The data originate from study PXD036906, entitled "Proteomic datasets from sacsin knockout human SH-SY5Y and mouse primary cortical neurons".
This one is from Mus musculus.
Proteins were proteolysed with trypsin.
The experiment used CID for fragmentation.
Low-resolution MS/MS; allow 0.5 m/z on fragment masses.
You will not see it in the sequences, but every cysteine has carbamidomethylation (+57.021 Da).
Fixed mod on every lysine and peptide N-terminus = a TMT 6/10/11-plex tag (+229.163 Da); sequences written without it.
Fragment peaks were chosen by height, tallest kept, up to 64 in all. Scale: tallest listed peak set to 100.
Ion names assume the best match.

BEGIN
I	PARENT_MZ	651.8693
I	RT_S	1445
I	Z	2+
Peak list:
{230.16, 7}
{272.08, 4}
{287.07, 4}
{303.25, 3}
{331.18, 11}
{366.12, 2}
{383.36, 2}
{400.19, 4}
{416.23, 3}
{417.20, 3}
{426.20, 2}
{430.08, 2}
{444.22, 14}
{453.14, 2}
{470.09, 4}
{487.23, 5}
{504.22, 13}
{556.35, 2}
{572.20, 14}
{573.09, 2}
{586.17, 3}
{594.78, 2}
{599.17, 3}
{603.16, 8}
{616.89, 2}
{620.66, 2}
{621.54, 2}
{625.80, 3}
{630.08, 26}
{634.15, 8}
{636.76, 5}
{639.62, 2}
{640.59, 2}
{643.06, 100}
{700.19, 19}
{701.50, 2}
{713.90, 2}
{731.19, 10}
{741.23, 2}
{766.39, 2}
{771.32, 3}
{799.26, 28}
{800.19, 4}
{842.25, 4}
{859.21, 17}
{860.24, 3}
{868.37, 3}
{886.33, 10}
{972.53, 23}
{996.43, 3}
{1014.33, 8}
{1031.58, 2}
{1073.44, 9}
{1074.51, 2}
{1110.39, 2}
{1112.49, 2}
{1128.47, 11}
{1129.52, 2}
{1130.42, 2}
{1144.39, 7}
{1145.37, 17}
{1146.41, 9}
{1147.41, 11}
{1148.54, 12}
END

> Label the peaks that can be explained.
{"y2-NH3": 272.08, "a1": 303.25, "b1": 331.18, "a2": 416.23, "y3": 417.20, "b2-H2O": 426.20, "y7++": 430.08, "b2": 444.22, "y4": 504.22, "b3": 572.20, "b3 13C": 573.09, "y5-NH3": 586.17, "y5": 603.16, "p-H2O++": 643.06, "b4": 700.19, "y6": 731.19, "a5": 771.32, "b5": 799.26, "b5 13C": 800.19, "y7-NH3": 842.25, "y7": 859.21, "y7 13C": 860.24, "b6-H2O": 868.37, "b6": 886.33, "y8": 972.53, "b7-H2O": 996.43, "b7": 1014.33, "b8": 1128.47, "b8 13C": 1129.52}

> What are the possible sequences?
1) TLQQVSQNR, very high, 99%

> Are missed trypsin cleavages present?
Count: 0.

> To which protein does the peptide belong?
Teashirt homolog 3 (Tshz3, Q8CGV9), residues 175 to 183.

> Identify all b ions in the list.
b1, b2, b3, b4, b5, b6, b7 and b8.

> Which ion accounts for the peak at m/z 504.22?
The signal at m/z 504.22 corresponds to y4, namely the last 4 residues (SQNR), charge 1+.